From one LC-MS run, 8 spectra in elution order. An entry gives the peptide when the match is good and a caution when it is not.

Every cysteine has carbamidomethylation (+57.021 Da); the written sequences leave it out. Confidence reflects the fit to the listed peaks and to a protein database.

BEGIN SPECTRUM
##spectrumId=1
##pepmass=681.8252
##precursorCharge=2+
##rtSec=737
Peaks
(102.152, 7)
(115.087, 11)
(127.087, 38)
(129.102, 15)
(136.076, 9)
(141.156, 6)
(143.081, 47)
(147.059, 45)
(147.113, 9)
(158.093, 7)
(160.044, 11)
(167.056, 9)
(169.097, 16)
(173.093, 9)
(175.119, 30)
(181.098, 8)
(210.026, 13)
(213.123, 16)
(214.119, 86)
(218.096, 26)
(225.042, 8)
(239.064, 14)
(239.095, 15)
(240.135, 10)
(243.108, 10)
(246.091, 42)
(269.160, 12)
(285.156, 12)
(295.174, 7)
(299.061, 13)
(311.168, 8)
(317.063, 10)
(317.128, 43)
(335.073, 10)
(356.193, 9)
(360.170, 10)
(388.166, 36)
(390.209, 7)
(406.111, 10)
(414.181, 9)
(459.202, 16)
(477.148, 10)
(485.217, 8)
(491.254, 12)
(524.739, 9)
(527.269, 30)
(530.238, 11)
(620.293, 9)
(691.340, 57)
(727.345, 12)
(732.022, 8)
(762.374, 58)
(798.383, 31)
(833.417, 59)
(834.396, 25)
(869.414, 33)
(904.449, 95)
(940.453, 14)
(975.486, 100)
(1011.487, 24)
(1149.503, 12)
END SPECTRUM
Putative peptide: [+43.0058]-AAAMAAAAAETSQR (98%)
Explained intensity: 45% | Cleavages seen: 9 of 13 | Species: Homo sapiens
Fragment assignments: [(158.093, "a2"), (175.119, "y1"), (214.119, "int AAA"), (285.156, "int AAAA"), (360.170, "a4"), (388.166, "b4"), (390.209, "y3"), (459.202, "b5"), (491.254, "y4"), (530.238, "b6"), (620.293, "y5"), (691.340, "y6"), (762.374, "y7"), (833.417, "y8"), (904.449, "y9"), (975.486, "y10")]

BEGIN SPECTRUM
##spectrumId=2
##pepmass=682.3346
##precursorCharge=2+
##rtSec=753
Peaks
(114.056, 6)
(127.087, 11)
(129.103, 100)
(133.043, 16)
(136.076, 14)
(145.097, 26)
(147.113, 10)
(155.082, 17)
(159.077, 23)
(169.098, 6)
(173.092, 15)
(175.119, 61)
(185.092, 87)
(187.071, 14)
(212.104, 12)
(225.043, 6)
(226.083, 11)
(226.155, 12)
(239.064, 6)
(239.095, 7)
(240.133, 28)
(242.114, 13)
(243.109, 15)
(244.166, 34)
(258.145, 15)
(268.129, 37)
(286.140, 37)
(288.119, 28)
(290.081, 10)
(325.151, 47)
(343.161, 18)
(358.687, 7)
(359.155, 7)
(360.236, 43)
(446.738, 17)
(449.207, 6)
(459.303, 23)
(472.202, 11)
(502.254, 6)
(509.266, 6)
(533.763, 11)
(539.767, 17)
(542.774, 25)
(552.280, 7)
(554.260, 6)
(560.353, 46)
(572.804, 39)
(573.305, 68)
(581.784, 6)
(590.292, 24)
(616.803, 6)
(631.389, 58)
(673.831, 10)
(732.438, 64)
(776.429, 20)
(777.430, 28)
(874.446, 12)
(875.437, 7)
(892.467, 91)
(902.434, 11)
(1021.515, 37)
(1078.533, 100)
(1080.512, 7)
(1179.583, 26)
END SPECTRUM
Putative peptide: [+42.0106]-AATGECTATVGKR (99%)
Explained intensity: 66% | Cleavages seen: 11 of 12 | Species: Homo sapiens
Fragment assignments: [(114.056, "b1"), (133.043, "immonium C(cam)"), (145.097, "int AT-CO"), (155.082, "int AT-H2O"), (159.077, "int TG"), (173.092, "int AT"), (175.119, "y1"), (185.092, "b2"), (187.071, "int GE"), (258.145, "a3"), (268.129, "b3-H2O"), (286.140, "b3"), (288.119, "int TGE"), (290.081, "int EC"), (325.151, "b4-H2O"), (343.161, "b4"), (359.155, "int ATGE"), (360.236, "y3"), (446.738, "y8++"), (459.303, "y4"), (472.202, "b5"), (502.254, "y9-H2O++"), (539.767, "y10++"), (560.353, "y5"), (581.784, "y11-NH3++"), (590.292, "y11++"), (616.803, "y12-H2O++"), (631.389, "y6"), (673.831, "precursor-NH3++"), (732.438, "y7"), (875.437, "y8-NH3"), (892.467, "y8"), (1021.515, "y9"), (1078.533, "y10"), (1179.583, "y11")]

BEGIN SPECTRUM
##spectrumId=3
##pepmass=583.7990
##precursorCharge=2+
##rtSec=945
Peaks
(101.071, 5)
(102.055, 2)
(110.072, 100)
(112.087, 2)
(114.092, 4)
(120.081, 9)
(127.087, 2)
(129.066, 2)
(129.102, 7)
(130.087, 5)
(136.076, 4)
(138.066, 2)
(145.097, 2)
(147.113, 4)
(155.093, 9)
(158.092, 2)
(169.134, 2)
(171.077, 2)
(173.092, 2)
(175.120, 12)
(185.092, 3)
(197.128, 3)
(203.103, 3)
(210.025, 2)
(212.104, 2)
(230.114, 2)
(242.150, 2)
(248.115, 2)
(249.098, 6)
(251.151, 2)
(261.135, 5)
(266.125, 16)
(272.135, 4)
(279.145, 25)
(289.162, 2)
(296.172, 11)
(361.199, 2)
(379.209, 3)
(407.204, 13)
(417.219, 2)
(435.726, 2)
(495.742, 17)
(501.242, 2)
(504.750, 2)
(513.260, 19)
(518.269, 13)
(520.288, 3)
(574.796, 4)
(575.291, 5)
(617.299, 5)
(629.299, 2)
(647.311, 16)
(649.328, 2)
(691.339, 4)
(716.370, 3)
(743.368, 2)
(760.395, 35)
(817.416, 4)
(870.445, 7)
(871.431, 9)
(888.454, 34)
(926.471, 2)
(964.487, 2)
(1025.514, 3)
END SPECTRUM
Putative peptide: [+42.0106]-VHQLETQNR (99%)
Explained intensity: 75% | Cleavages seen: 8 of 8 | Species: Homo sapiens
Fragment assignments: [(101.071, "immonium Q"), (102.055, "immonium E"), (110.072, "immonium H"), (112.087, "immonium R-NH3"), (114.092, "a1"), (158.092, "y1-NH3"), (175.120, "y1"), (212.104, "int TQ-H2O"), (230.114, "int TQ"), (242.150, "int QL"), (251.151, "a2"), (261.135, "b2-H2O"), (266.125, "int HQ"), (272.135, "y2-NH3"), (279.145, "b2"), (289.162, "y2"), (379.209, "a3"), (407.204, "b3"), (417.219, "y3"), (435.726, "y7-H2O++"), (501.242, "y4-NH3"), (504.750, "y8-NH3++"), (513.260, "y8++"), (518.269, "y4"), (520.288, "b4"), (574.796, "precursor-H2O++"), (575.291, "precursor-NH3++"), (629.299, "y5-H2O"), (647.311, "y5"), (649.328, "b5"), (743.368, "y6-NH3"), (760.395, "y6"), (870.445, "y7-H2O"), (871.431, "y7-NH3"), (888.454, "y7"), (1025.514, "y8")]

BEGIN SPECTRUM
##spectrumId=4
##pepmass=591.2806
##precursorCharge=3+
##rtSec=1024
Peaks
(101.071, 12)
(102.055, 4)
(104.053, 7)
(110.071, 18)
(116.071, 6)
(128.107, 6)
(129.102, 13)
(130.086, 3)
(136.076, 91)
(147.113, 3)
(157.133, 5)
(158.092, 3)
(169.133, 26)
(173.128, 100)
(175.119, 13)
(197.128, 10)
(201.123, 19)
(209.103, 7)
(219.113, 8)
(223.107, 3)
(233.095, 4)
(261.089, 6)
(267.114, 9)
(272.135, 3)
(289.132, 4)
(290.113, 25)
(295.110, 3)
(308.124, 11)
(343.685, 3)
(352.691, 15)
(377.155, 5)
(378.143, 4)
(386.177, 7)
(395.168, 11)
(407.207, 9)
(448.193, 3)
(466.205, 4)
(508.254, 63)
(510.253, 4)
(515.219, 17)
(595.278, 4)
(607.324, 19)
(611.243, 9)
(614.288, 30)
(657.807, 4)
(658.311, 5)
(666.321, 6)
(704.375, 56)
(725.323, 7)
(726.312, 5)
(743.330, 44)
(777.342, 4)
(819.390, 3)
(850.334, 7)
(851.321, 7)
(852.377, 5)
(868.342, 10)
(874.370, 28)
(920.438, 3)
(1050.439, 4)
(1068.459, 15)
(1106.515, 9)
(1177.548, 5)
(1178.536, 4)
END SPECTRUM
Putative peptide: TVQQ[+0.9840]HAGETDPVTTMR (50%) / TVQ[+0.9840]QHAGETDPVTTMR (45%)
Species: Homo sapiens
Fragment assignments (top candidate): [(101.071, "immonium Q"), (102.055, "immonium E"), (104.053, "immonium M"), (110.071, "immonium H"), (158.092, "y1-NH3"), (169.133, "int PV-CO"), (173.128, "a2"), (175.119, "y1"), (197.128, "int PV"), (201.123, "b2"), (209.103, "int HA"), (233.095, "int TM"), (289.132, "y2-NH3"), (343.685, "y6-H2O++"), (352.691, "y6++"), (395.168, "int QQ[+0.9840]H"), (407.207, "y3"), (466.205, "int QQ[+0.9840]HA"), (508.254, "y4"), (595.278, "b5"), (607.324, "y5"), (657.807, "y12++"), (658.311, "y12++ 13C"), (666.321, "b6"), (704.375, "y6"), (725.323, "b14-NH3++"), (852.377, "b8"), (1050.439, "b10-H2O"), (1068.459, "b10"), (1106.515, "y10"), (1177.548, "y11")]

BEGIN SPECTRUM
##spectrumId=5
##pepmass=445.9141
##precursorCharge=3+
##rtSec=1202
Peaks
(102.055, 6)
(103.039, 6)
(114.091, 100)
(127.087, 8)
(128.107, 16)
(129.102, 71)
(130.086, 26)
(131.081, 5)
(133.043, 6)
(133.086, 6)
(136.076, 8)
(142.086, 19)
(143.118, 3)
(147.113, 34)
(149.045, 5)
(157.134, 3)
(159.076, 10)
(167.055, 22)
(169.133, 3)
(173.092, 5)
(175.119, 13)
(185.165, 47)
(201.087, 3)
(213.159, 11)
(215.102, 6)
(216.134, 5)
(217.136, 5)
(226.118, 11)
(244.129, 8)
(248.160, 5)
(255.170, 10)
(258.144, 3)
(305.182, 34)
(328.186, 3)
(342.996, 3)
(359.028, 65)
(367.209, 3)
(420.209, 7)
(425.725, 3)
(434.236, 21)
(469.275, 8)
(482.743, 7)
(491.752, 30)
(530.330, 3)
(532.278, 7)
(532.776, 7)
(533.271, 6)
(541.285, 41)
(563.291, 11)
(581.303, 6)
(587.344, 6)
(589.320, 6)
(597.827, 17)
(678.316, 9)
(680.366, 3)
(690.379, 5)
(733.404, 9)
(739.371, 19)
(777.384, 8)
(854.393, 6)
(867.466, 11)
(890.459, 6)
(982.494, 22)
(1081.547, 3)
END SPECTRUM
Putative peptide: [+42.0106]-VIVDKYRDGTK (99%)
Explained intensity: 69% | Cleavages seen: 9 of 10 | Species: Homo sapiens
Fragment assignments: [(114.091, "a1"), (129.102, "y1-H2O"), (130.086, "y1-NH3"), (131.081, "int GT-CO"), (136.076, "immonium Y"), (142.086, "b1"), (147.113, "y1"), (159.076, "int GT"), (185.165, "int IV-CO"), (213.159, "int IV"), (215.102, "int VD"), (216.134, "int DK-CO"), (244.129, "int DK"), (248.160, "y2"), (255.170, "b2"), (305.182, "y3"), (328.186, "int IVD"), (420.209, "y4"), (425.725, "y7-NH3++"), (434.236, "y7++"), (482.743, "y8-H2O++"), (491.752, "y8++"), (532.278, "y9-H2O++"), (532.776, "y9-NH3++"), (541.285, "y9++"), (563.291, "int DKYR"), (597.827, "y10++"), (739.371, "y6"), (867.466, "y7"), (982.494, "y8")]

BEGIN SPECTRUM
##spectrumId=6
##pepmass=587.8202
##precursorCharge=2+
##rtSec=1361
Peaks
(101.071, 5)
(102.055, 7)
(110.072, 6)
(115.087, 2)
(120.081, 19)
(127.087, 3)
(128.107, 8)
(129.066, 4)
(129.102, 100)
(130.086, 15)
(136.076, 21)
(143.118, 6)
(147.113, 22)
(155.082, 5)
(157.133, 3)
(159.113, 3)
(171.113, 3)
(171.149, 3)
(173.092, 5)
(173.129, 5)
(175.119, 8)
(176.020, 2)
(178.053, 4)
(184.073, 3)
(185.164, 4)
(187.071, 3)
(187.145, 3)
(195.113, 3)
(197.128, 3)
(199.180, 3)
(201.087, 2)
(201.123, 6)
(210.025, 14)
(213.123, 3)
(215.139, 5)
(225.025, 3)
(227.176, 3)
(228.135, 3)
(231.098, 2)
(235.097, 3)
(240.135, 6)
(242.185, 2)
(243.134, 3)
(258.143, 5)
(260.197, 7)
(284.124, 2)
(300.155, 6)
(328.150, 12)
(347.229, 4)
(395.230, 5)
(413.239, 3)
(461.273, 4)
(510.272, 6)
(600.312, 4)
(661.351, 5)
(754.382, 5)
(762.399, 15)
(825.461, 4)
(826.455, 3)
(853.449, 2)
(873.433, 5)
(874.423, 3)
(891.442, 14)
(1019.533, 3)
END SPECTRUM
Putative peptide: [+42.0106]-LKETAENSLK (99%)
Explained intensity: 50% | Cleavages seen: 8 of 9 | Species: Homo sapiens
Fragment assignments: [(102.055, "immonium E"), (128.107, "a1"), (129.102, "y1-H2O"), (130.086, "y1-NH3"), (147.113, "y1"), (242.185, "y2-H2O"), (260.197, "y2"), (347.229, "y3"), (395.230, "b3-H2O"), (413.239, "b3"), (461.273, "y4"), (510.272, "y9++"), (661.351, "y6"), (762.399, "y7"), (873.433, "y8-H2O"), (874.423, "y8-NH3"), (891.442, "y8"), (1019.533, "y9")]

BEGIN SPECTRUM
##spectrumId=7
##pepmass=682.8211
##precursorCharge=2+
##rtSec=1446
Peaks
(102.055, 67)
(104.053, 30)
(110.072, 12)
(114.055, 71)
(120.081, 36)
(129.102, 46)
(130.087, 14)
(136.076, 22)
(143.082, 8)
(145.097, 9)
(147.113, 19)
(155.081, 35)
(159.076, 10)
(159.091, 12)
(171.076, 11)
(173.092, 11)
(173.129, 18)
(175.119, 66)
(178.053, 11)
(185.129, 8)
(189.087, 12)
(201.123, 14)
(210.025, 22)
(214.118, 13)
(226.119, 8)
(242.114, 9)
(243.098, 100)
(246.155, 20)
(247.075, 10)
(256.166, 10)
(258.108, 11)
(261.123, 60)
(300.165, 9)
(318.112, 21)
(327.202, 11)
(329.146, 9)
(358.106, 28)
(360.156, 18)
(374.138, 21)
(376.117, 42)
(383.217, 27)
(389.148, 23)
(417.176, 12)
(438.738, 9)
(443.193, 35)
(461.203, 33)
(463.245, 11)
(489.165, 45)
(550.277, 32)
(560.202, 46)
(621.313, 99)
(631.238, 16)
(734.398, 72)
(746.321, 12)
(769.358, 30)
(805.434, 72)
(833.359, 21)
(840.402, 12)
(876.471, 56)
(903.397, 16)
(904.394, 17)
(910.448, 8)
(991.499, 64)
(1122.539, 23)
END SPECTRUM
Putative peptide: [+42.0106]-AEMDAAIASCKR (99%)
Explained intensity: 62% | Cleavages seen: 10 of 11 | Species: Homo sapiens
Fragment assignments: [(102.055, "immonium E"), (104.053, "immonium M"), (114.055, "b1"), (143.082, "int AA"), (159.076, "int AS"), (175.119, "y1"), (185.129, "int AI"), (243.098, "b2"), (247.075, "int MD"), (256.166, "int AAI"), (258.108, "int DAA"), (318.112, "int MDA"), (327.202, "int AAIA"), (358.106, "int EMD-H2O"), (374.138, "b3"), (376.117, "int EMD"), (389.148, "int MDAA"), (438.738, "y8++"), (463.245, "y3"), (489.165, "b4"), (550.277, "y4"), (560.202, "b5"), (621.313, "y5"), (631.238, "b6"), (734.398, "y6"), (805.434, "y7"), (876.471, "y8"), (991.499, "y9"), (1122.539, "y10")]

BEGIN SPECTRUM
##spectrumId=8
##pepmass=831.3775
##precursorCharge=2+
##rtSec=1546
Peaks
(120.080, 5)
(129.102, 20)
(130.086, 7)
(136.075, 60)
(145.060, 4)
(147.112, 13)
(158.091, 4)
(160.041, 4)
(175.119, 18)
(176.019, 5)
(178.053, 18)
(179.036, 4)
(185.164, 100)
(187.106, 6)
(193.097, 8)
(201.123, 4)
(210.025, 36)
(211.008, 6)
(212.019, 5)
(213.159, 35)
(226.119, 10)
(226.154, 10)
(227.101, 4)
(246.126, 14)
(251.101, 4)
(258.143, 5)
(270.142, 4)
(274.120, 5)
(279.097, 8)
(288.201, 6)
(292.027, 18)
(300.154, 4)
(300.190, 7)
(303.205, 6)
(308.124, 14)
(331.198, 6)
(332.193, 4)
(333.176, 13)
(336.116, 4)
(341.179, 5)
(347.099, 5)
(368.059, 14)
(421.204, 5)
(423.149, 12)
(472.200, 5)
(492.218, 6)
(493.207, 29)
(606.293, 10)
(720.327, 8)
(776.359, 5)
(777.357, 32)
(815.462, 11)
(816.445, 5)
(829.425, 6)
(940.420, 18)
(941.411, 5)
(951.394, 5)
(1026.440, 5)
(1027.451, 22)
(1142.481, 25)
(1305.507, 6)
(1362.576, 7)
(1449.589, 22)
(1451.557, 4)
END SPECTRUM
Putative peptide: LVSGYDSYGNICGQ[+0.9840]K (99%)
Explained intensity: 65% | Cleavages seen: 11 of 14 | Species: Homo sapiens
Fragment assignments: [(129.102, "y1-H2O"), (130.086, "y1-NH3"), (136.075, "immonium Y"), (145.060, "int SG"), (147.112, "y1"), (185.164, "a2"), (187.106, "int VS"), (213.159, "b2"), (246.126, "int IC-CO"), (251.101, "int SY"), (258.143, "y2-H2O"), (274.120, "int IC"), (279.097, "int YD"), (300.190, "b3"), (308.124, "int SGY"), (333.176, "y3"), (336.116, "int GYD"), (347.099, "int CGQ[+0.9840]"), (423.149, "int SGYD"), (493.207, "y4"), (606.293, "y5"), (720.327, "y6"), (777.357, "y7"), (940.420, "y8"), (1027.451, "y9"), (1142.481, "y10"), (1362.576, "y12"), (1449.589, "y13")]

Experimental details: The specimen is from Homo sapiens. Recorded for this sample: run type: fraction series; material: post-mortem brain tissue; clinical group: dementia; fraction: ERLIC fraction 06. The peptides come from proteins digested with trypsin. The experiment used HCD for fragmentation.